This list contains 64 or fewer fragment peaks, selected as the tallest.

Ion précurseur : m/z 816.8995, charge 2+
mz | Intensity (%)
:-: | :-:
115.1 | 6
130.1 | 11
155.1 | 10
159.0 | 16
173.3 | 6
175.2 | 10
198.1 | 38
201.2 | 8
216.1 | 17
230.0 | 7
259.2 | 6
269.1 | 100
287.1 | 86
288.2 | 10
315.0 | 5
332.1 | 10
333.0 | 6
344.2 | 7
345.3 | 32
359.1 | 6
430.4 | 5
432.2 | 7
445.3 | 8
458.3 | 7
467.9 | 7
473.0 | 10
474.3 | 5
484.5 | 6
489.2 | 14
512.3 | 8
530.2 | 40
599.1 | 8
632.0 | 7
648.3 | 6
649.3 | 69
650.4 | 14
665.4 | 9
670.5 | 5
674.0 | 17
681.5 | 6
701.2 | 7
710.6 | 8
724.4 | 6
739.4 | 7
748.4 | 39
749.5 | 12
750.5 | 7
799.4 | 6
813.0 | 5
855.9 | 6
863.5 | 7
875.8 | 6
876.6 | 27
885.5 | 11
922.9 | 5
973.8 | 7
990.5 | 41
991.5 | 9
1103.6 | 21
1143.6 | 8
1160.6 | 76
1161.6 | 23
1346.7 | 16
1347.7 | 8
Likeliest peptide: [+43.0058]-ATAWGLNQVC[+57.0215]GSGLR (90%)
Modified residues: carbamylation on the N-terminus and carbamidomethylation on C10 | Bonds covered: 14 of 14 | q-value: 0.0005 | Measured neutral mass: 1631.784 Da | Order not shown by the fragments: none
Ions assigned:
  115.1 b1
  159.0 imm W
  175.2 y1
  198.1 b2-H2O
  216.1 b2
  259.2 a3
  269.1 b3-H2O
  287.1 b3
  288.2 y2
  345.3 y3
  432.2 y4
  445.3 a4
  489.2 y5
  512.3 b5-H2O
  530.2 b5
  649.3 y6
  650.4 y6 M+1
  674.0 y12²⁺
  739.4 b7-H2O
  748.4 y7
  749.5 y7 M+1
  876.6 y8
  885.5 b8
  990.5 y9
  991.5 y9 M+1
  1103.6 y10
  1143.6 y11-NH3
  1160.6 y11
  1161.6 y11 M+1
  1346.7 y12
  1347.7 y12 M+1

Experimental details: The sample under study is from Methylorubrum extorquens PA1. The sample: strain: PA1; material: bacterial cells. The sample was digested using trypsin. How were the spectra acquired? On Orbitrap Fusion, using HCD. Low-resolution MS/MS; allow 0.5 m/z on fragment masses.